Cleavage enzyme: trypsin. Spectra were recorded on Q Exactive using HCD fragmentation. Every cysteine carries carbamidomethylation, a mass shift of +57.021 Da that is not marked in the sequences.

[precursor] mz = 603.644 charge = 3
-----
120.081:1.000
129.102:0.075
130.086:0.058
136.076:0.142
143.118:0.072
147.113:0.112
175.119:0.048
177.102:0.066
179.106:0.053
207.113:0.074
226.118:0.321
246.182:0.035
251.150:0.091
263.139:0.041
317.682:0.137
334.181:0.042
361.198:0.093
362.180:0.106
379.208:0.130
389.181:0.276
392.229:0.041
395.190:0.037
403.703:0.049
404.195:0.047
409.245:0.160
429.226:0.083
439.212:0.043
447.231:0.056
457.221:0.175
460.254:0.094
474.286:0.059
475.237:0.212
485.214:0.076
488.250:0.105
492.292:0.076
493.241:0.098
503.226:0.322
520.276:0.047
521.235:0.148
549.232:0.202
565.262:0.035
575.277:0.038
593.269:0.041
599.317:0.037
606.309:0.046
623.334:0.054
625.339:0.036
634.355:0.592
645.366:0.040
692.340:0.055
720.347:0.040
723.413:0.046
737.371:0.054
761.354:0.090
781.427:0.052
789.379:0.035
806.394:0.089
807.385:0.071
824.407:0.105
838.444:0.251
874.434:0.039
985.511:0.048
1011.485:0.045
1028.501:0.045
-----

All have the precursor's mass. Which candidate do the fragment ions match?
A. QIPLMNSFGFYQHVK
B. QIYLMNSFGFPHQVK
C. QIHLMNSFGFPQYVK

Candidate C. Series b and y, matched ions: 2 for A, 2 for B and 14 for C.

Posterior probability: 99%
Assignments: y(1) at 147.113; y(2) at 246.182; y(3) at 409.245; y(5) at 634.355; y(5)^2 at 317.682; y(6) at 781.427; y(7) at 838.444; y(8) at 985.511; b(3) at 379.208; b(4) at 492.292; b(5) at 623.334; b(6) at 737.371; b(7) at 824.407; b(9) at 1028.501; y(1)-H2O at 129.102; y(1)-NH3 at 130.086; y(4)-NH3 at 520.276; b(3)-H2O at 361.198; b(3)-NH3 at 362.180; b(4)-H2O at 474.286; b(5)-NH3 at 606.309; b(6)-NH3 at 720.347; b(7)-H2O at 806.394; b(7)-NH3 at 807.385; b(7)-H2O^2 at 403.703; b(7)-NH3^2 at 404.195; internal PQ at 226.118; internal IH at 251.150; internal YV at 263.139; internal PQY at 389.181; internal PQYV at 488.250; immonium F at 120.081; immonium Y at 136.076